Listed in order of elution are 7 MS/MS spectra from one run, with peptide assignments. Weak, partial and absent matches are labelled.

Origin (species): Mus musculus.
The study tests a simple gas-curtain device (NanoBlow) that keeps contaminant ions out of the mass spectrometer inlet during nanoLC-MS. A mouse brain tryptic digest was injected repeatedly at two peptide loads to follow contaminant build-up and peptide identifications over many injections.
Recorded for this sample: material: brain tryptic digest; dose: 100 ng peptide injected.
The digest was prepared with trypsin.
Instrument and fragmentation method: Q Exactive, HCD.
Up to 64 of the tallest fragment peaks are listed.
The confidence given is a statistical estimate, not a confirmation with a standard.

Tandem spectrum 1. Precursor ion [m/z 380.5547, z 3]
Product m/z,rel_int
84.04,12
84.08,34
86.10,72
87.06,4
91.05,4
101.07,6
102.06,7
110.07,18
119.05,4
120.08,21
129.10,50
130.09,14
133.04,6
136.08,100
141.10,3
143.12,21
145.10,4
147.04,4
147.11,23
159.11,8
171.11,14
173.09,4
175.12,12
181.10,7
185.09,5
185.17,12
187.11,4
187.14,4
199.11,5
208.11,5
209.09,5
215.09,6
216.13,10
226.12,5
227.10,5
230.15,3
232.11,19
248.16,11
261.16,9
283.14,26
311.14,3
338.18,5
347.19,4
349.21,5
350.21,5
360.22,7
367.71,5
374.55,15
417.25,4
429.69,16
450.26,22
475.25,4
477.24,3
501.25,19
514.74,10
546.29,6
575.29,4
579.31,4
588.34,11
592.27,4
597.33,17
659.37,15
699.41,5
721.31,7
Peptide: QPSKPEIVNK (confidence 0.99)
PTMs: none; Error: +6.7 ppm; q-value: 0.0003
Fragment matches: immonium E-H2O 84.04, immonium K-NH3 84.08, immonium L/I 86.10, immonium N 87.06, a1 101.07, immonium E 102.06, y1-H2O 129.10, y1-NH3 130.09, y1 147.11, b2-H2O 208.11, b2-NH3 209.09, b2 226.12, y2 261.16, y6++ 350.21, y3 360.22, prec-H2O+++ 374.55, y6 699.41

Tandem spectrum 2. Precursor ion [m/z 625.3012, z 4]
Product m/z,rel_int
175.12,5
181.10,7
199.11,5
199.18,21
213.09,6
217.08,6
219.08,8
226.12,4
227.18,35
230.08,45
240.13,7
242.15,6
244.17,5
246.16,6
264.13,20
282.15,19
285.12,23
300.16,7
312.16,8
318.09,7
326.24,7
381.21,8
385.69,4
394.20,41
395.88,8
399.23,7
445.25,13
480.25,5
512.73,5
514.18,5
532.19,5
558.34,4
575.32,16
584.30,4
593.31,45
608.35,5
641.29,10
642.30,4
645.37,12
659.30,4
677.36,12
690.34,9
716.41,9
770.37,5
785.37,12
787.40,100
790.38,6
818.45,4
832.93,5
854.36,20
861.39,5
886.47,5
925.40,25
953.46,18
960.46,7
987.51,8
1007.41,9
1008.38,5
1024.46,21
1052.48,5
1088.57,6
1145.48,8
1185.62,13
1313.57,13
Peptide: GGDMSEEKPVDPAPTTVPDGENKK (confidence 0.90)
PTMs: none; Error: +4.6 ppm; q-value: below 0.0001
Fragment matches: internal PT-H2O 181.10, internal PT 199.11, internal DP 213.09, internal SE 217.08, internal MS 219.08, b3 230.08, internal PTT-H2O 282.15, internal PTT 300.16, internal PVD 312.16, y7++ 394.20, y11+++ 395.88, internal PTTV 399.23, internal PVDPA 480.25, y5 575.32, y11-H2O++ 584.30, y11++ 593.31, internal PDGENK 641.29, y13++ 677.36, y6 690.34, y7-NH3 770.37, y7 787.40, y16++ 832.93, y8 886.47, y9 987.51, b11 1145.48, y11 1185.62, b13 1313.57

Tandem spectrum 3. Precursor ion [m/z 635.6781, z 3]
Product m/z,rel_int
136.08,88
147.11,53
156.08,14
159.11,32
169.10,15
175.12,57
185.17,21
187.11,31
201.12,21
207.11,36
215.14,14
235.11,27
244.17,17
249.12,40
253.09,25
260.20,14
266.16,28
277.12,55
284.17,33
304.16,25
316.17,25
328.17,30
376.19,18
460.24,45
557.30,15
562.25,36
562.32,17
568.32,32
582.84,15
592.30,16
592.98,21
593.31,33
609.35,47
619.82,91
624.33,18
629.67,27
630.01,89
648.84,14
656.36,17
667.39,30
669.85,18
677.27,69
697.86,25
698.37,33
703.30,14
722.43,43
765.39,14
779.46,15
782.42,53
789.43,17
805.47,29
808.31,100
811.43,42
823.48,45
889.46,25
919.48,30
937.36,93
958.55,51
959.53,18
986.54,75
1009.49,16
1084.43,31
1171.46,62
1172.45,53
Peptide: GNRPAILTYHDVGLNHK (confidence 0.99)
PTMs: none; Error: +5.7 ppm; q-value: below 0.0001
Fragment matches: immonium Y 136.08, y1 147.11, b3-NH3++ 156.08, internal PA 169.10, internal LT 215.14, internal HD 253.09, y2-H2O 266.16, y2 284.17, b3 328.17, y8++ 460.24, y5 568.32, y10++ 592.30, b6 609.35, b11++ 619.82, prec-H2O+++ 629.67, prec-NH3+++ 630.01, y11++ 648.84, y6 667.39, b13++ 697.86, b13++ isotope 698.37, b7 722.43, y7-NH3 765.39, y7 782.42, y14++ 789.43, b8-H2O 805.47, b15++ 811.43, b8 823.48, y8 919.48, a9 958.55, b9 986.54
Probable co-eluting peptide: VSFEMDEEER, charge 2, m/z 635.77; its peaks: y1 175.12, b2 187.11, y2 304.16, y4 562.25, y5 677.27, y6 808.31, y7 937.36, y8 1084.43, y9 1171.46

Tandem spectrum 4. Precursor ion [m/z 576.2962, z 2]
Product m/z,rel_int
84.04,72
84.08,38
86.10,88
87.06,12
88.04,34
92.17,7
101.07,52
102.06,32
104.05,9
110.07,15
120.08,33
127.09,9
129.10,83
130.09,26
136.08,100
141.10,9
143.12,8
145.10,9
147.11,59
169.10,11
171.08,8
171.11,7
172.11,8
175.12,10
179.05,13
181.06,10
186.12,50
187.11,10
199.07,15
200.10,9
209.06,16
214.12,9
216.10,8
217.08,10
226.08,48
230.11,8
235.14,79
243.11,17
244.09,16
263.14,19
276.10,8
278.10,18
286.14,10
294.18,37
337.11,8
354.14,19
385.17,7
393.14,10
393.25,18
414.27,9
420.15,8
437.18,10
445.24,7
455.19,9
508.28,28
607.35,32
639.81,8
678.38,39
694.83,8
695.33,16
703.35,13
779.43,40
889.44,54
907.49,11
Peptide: ENQTAVDVFK isolated at M+1 (confidence 0.90)
PTMs: none
Fragment matches: immonium E-H2O 84.04, immonium K-NH3 84.08, immonium N 87.06, immonium D 88.04, immonium Q 101.07, a1 102.06, immonium F 120.08, y1-H2O 129.10, y1-NH3 130.09, y1 147.11, a2 216.10, b2-H2O 226.08, b2 244.09, internal AVD 286.14, y2 294.18, b3-H2O 354.14, y3 393.25, y8-H2O++ 445.24, b4-H2O 455.19, y4 508.28, y5 607.35, y6 678.38, y7 779.43, y8 907.49

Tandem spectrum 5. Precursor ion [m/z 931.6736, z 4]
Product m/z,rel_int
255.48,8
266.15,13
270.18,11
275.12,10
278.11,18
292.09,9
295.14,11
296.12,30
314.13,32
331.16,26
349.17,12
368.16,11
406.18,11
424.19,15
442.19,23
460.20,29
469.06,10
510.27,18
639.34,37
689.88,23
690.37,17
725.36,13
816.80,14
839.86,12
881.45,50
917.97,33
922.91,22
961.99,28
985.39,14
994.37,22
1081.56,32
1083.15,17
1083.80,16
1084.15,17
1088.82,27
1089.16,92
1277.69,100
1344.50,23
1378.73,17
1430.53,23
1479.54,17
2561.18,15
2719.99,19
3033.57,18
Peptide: ETTQPETC(cam)DGHGC(cam)ETVSPSNSATPVSLGVQSPEHK (confidence 0.60)
Fragment matches: internal LGV 270.18, b3-H2O 314.13, internal TTQ 331.16, b4-H2O 442.19, b4 460.20, y4 510.27, y12++ 639.34, y13++ 689.88, y6 725.36, y8 881.45, y18++ 917.97, b18-NH3++ 985.39, y10 1081.56, y31+++ 1088.82, y12 1277.69, y13 1378.73

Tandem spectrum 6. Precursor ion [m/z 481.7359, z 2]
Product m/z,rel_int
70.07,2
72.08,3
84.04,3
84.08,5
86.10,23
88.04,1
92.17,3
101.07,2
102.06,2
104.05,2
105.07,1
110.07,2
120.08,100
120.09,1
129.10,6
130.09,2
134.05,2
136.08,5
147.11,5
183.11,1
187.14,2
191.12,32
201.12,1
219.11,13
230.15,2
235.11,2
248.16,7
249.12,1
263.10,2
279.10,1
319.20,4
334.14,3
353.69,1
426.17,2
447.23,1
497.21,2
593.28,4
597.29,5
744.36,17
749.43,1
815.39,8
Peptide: FAFDYATK (confidence 0.99)
PTMs: none; Error: +2.8 ppm; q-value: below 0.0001
Fragment matches: immonium K-NH3 84.08, immonium D 88.04, immonium F 120.08, y1-H2O 129.10, y1-NH3 130.09, immonium Y 136.08, y1 147.11, a2 191.12, b2 219.11, y2-H2O 230.15, internal YA 235.11, y2 248.16, internal FD 263.10, internal DY 279.10, y3 319.20, internal AFD 334.14, internal FDY 426.17, internal AFDY 497.21, y5 597.29, y6 744.36, y7 815.39

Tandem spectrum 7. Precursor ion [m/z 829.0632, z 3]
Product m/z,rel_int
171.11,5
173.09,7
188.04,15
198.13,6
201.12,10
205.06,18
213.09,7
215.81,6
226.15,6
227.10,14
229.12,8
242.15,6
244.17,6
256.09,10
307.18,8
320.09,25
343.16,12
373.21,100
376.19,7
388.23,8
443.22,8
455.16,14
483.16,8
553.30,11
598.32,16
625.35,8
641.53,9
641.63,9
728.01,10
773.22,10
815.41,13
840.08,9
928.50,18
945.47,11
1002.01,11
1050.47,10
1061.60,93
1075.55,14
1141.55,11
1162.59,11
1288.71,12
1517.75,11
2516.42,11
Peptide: GM(ox)DYLFSQHDLSFLDDVIPEK (confidence 0.90)
PTMs: oxidation on M2; Error: +6.4 ppm; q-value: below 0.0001
Fragment matches: b2 205.06, b3-CH4SO 256.09, b3 320.09, y3 373.21, internal FLD 376.19, a4 455.16, b4 483.16, y7 815.41, y8 928.50, y16++ 945.47, y17++ 1002.01, y9 1075.55, y10 1162.59